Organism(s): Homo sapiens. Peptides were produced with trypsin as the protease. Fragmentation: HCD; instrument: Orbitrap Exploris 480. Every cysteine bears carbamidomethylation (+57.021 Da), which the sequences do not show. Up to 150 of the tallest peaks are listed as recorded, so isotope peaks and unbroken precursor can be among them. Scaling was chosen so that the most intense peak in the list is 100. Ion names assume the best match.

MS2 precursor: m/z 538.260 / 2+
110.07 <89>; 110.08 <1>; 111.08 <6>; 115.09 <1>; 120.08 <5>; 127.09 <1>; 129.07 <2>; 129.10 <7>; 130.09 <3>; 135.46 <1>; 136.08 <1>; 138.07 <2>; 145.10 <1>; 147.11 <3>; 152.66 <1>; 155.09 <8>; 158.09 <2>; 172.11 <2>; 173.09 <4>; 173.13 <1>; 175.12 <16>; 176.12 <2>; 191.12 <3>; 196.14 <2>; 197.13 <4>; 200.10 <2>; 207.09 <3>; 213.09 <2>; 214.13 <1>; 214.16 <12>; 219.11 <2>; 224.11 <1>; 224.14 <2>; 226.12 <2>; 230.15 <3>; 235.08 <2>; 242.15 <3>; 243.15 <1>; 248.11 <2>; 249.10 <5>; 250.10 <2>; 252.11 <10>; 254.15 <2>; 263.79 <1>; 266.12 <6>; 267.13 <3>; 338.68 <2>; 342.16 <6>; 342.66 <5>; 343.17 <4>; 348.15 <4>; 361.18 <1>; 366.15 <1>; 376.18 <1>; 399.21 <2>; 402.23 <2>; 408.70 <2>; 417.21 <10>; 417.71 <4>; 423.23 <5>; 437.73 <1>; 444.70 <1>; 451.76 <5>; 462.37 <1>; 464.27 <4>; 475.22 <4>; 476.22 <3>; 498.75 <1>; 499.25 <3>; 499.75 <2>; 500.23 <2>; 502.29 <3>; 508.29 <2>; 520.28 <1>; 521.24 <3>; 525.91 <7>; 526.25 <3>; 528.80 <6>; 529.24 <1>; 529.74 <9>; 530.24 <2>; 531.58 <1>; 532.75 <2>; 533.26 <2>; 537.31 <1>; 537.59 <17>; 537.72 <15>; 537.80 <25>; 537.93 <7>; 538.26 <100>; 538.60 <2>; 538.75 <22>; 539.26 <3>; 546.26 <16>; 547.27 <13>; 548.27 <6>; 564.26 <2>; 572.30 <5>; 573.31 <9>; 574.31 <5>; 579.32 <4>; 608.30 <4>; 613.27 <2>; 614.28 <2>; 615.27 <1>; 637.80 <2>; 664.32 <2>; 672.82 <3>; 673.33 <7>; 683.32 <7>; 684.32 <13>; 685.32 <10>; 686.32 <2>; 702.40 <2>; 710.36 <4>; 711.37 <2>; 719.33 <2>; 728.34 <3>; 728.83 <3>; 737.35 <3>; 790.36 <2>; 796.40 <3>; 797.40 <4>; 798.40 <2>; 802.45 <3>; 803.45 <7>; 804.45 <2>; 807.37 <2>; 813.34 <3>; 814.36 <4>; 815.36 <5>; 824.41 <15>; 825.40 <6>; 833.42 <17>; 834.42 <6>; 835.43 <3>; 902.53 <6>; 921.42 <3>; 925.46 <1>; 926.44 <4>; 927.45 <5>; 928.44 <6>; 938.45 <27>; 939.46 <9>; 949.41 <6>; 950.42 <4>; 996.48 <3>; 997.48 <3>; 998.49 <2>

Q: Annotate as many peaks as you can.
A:
175.12,y1+ +R
508.29,y4+ +SFV
579.32,y5+ +A
710.36,y6+ +M
824.41,y7+ +N
938.45,y8+ +N
252.11,b2+ +HN
366.15,b3+ +N
249.10,b4++ +M
158.09,y1-NH3+
921.42,y8-NH3+
235.08,b2-NH3+
348.15,b3-H2O+
224.11,a2+
529.24,p-H2O++
529.74,p-NH3++
538.26,p++
110.07,imm(H)
120.08,imm(F)
111.08,imm(H) 13C
176.12,y1+ 13C
530.24,p-NH3++ 13C
711.37,y6+ 13C
939.46,y8+ 13C

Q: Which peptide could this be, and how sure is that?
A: HNNMASFVR, 0.99
Likely interfering peptide: HQAFEAELHANADR, charge 3, m/z 536.92; its peaks: b2+ 266.12, y4+ 475.22, y5+ 546.26, b5+ 613.27, y6+ 683.32, y7+ 796.40, b8+ 926.44, y9+ 996.48